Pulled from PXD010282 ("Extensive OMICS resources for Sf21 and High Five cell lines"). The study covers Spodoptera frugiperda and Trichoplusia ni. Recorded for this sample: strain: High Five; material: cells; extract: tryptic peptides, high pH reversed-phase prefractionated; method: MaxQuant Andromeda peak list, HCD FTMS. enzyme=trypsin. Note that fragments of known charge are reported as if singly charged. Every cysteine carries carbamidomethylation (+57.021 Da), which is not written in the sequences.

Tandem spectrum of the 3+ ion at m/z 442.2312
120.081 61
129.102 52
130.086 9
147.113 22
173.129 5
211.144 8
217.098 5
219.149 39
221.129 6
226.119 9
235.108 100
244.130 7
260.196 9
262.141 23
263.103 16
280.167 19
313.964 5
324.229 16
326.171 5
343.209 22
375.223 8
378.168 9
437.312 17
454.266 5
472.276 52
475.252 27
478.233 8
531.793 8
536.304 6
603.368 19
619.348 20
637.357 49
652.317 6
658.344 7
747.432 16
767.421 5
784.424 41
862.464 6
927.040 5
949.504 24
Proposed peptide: DFISDKFPLDK (confidence 99%)
Monoisotopic mass: 1323.6711 Da; Explained intensity: 62%; Backbone bonds with an ion: 9 of 10; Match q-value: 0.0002; From protein: Lysophospholipid acyltransferase 5 (LOC113496162, A0A7E5VRY8); Position in protein: 200-210; Observed mass: 1323.672 Da; Order not fixed by the main ion series: D1-F2
Fragment assignments: imm. F 120.081, y1-H2O 129.102, y1-NH3 130.086, y1 147.113, int. PL 211.144, a2 235.108, y2-H2O 244.130, y2 262.141, b2 263.103, int. PLD 326.171, y3 375.223, y4-H2O 454.266, y4 472.276, y8^2+ 475.252, int. SDKF 478.233, y9^2+ 531.793, y5 619.348, y6 747.432, y7 862.464, y8 949.504